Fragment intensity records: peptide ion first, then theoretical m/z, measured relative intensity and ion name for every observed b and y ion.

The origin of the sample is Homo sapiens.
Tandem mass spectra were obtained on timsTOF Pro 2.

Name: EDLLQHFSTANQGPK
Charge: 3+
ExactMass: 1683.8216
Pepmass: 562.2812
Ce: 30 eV
           mz rel. int. (%)    annotation
      301.187             6            y3
      358.161            34            b3
      429.246            23            y4
      471.245            26            b4
      543.289            25            y5
      543.770            38         y10++
      599.304            39            b5
      607.799           100         y11++
      614.326            48            y6
      664.341            56         y12++
      715.373            37            y7
      720.883            25         y13++
      802.405            49            y8
      949.474            27            y9
     1086.533            14           y10
     1214.591            13           y11

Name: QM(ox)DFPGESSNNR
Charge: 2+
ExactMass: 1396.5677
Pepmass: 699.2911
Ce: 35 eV
           mz rel. int. (%)    annotation
      289.162            90            y2
      391.128            42            b3
      490.237            43            y4
      538.197            33            b4
      577.269            58            y5
      706.311            25            y6
      763.333            43            y7
      860.386           100            y8
     1007.454            47            y9
     1122.481            57           y10

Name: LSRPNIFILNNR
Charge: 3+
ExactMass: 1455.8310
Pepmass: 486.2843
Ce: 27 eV
           mz rel. int. (%)    annotation
      403.205            69            y3
      516.289            63            y4
      568.320            65            b5
      629.373            67            y5
      672.381           100         y11++
      681.404            51            b6
      776.441            70            y6
      828.473            90            b7

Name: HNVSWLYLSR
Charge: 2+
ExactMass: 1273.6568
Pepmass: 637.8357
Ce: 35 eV
           mz rel. int. (%)    annotation
      252.109            99            b2
      351.178            89            b3
      375.235            75            y3
      538.298            38            y4
      624.289            96            b5
      651.382            66            y5
      737.373            44            b6
      837.462            41            y6
      900.436            43            b7
      924.494            97            y7
     1023.562           100            y8
     1137.605            58            y9

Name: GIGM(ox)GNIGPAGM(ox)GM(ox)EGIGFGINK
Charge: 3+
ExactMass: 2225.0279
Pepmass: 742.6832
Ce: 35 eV
           mz rel. int. (%)    annotation
      228.134            54            b3
      261.156            35            y2
      375.170            35            b4
      431.261            38            y4
      432.191            35            b5
      546.234            74            b6
      569.782             9         y11++
      578.330            40            y5
      635.351           100            y6
      643.299            61         y12++
      659.318            72            b7
      671.810            37         y13++
      707.329            16         y14++
      716.340            39            b8
      748.435            29            y7
      755.855            47         y15++
      784.366            64         y16++
      805.457            33            y8
      840.908             3         y17++
      884.429            42           b10
      926.440            28         y19++
      934.499            39            y9
      941.451            17           b11
     1081.535            81           y10
     1088.486            28           b12
     1138.556            34           y11
     1285.592            26           y12
     1292.543            34           b14
     1342.613            27           y13

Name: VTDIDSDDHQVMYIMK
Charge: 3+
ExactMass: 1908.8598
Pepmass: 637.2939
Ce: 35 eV
           mz rel. int. (%)    annotation
      201.123            41            b2
      391.237             6            y3
      429.234            16            b4
      544.261            55            b5
      554.301            34            y4
      582.781            29          y9++
      683.810            42         y11++
      685.341            15            y5
      741.324            42         y12++
      784.410            20            y6
      797.866            69         y13++
      855.379           100         y14++
      905.903            27         y15++
      912.468            21            y7
      998.406             6            b9
     1049.527            23            y8
     1126.465            20           b10
     1225.533            15           b11
     1481.640            13           y12

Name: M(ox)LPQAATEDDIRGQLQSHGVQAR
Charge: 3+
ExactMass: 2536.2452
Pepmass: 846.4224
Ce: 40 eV
           mz rel. int. (%)    annotation
      486.238            66            b4
      530.305            67            y5
      628.312            56            b6
      667.363            66            y6
      725.405            71         y13++
      782.919            61         y14++
      828.406            29         b15++
      904.954            46         y16++
      955.477            55         y17++
      990.996            37         y18++
     1026.515            62         y19++
     1082.526            62         b20++
     1090.544           100         y20++
     1139.070            35         y21++

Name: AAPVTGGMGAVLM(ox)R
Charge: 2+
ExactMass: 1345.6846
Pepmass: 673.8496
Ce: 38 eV
           mz rel. int. (%)    annotation
      435.238            70            y3
      440.250           100            b5
      534.307            43            y4
      662.365            93            y6
      793.406            69            y7
      813.392            46           b10
      850.427            44            y8
      907.449            61            y9
     1008.497            96           y10
     1107.565            77           y11
     1204.618            58           y12

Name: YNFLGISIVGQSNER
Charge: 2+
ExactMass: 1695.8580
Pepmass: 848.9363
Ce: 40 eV
           mz rel. int. (%)    annotation
      278.114            28            b2
      304.162            20            y2
      418.204            35            y3
      425.182            60            b3
      505.237            32            y4
      538.266            18            b4
      595.287            73            b5
      633.295            15            y5
      690.317           100            y6
      708.372            24            b6
      789.385            61            y7
      795.404            15            b7
      902.469            34            y8
      908.488             9            b8
      989.501            86            y9
     1007.556             9            b9
     1064.578            19           b10
     1102.585             9           y10
     1159.607            21           y11
     1192.636            15           b11
     1272.691            11           y12
     1419.759            18           y13

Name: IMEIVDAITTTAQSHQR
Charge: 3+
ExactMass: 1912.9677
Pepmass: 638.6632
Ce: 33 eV
           mz rel. int. (%)    annotation
      245.132            77            b2
      328.167            27          y5++
      374.174            61            b3
      440.236            47            y3
      487.258            32            b4
      515.257            74          y9++
      527.268            47            y4
      571.799            66         y10++
      607.318           100         y11++
      655.327            64            y5
      664.831            82         y12++
      714.365            75         y13++
      726.364            38            y6
      770.908            44         y14++
      772.391             5            b7
      827.412            53            y7
      835.429            65         y15++
      870.435            49         b16++
      900.949            44         y16++
      928.460            38            y8
     1029.507            84            y9
     1142.591            35           y10
     1213.628            45           y11
     1328.655            24           y12

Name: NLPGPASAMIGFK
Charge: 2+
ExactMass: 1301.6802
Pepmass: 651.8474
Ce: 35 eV
           mz rel. int. (%)    annotation
      325.187           100            b3
      351.203            93            y3
      464.287            83            y4
      666.364            91            y6
      753.396            33            y7
      824.433            80            y8
      921.486            64            y9
      978.508            59           y10
     1075.560            91           y11